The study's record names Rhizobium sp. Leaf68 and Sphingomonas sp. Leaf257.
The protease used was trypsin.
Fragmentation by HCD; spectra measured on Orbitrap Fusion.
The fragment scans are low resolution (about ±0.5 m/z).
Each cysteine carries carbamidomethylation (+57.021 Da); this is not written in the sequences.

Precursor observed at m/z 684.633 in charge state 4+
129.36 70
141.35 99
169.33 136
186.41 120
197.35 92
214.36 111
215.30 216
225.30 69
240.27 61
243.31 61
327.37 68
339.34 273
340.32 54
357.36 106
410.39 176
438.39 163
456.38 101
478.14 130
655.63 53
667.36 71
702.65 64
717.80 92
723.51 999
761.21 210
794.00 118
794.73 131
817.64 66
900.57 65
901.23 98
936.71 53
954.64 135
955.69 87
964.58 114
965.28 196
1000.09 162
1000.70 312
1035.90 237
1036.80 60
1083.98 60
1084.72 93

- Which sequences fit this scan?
  EINVLPAAGANVYDILKHDTLVLTR
Confidence in the match: almost certain
Lower-ranked matches: none found

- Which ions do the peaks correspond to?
  215.30	a2
225.30	b2-H2O
243.31	b2
339.34	b3-H2O
357.36	b3
438.39	b4-H2O
456.38	b4
478.14	y8++
667.36	y18+++
702.65	y6
723.51	y20+++
761.21	y21+++
794.00	y13++ or y22+++
817.64	y7
900.57	y15++
954.64	y8
955.69	y8 iso1
964.58	y17++
1000.09	y18++
1035.90	y19++

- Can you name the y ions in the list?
  y6, y7, y8, y15, y17, y18, y19, y20 and y21.